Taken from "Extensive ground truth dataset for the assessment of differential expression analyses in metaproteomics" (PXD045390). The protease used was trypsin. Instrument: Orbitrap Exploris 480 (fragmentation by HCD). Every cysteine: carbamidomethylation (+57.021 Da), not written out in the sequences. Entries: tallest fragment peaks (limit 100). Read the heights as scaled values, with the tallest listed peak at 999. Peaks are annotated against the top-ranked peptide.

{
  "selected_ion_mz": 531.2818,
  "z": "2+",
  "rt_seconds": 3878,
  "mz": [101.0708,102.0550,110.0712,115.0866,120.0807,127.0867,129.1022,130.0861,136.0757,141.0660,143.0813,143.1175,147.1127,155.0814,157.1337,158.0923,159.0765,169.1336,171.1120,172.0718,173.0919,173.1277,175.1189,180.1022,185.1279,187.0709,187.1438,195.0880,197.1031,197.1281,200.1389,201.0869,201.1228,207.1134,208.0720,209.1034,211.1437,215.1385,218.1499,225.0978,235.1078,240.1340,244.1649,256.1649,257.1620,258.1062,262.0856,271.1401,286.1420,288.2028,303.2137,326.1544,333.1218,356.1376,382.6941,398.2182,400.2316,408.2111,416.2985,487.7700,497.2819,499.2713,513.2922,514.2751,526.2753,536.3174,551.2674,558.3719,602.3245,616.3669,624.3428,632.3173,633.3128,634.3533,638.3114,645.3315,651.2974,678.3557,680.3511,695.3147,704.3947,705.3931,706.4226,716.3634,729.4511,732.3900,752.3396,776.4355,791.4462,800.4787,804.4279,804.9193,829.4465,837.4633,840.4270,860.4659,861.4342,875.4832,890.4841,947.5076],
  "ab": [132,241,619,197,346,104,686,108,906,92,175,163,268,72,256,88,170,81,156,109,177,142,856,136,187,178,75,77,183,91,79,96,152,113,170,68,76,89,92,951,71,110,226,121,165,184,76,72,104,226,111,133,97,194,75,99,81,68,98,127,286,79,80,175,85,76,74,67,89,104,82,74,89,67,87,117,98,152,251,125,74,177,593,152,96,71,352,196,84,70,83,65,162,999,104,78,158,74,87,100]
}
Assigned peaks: 175.1189 -> y1; 288.2028 -> y2; 536.3174 -> y4; 706.4226 -> y6; 837.4633 -> y7; 487.7700 -> y8^2; 225.0978 -> b2; 356.1376 -> b3; 158.0923 -> y1-17; 197.1031 -> a2; 110.0712 -> Imm-H; 120.0807 -> Imm-F
Assignment: SHMGLTFIR (prob. 0.99)
PTMs: none
Chemical formula: C47H76N14O12S
Calculated monoisotopic mass: 1060.5488 Da
Mass error: +0.2 ppm
Matched intensity: 30%
Observed mass: 1060.549 Da
Order not shown by the fragments: G4-L5, T6-F7
Probably co-isolated: FLHAGPGYGGSCFPK, 3+, precursor 532.25. Ions: 147.1127 -> y1; 244.1649 -> y2; 398.2182 -> b3; 526.2753 -> b5; 551.2674 -> y4; 680.3511 -> b7; 695.3147 -> y6; 752.3396 -> y7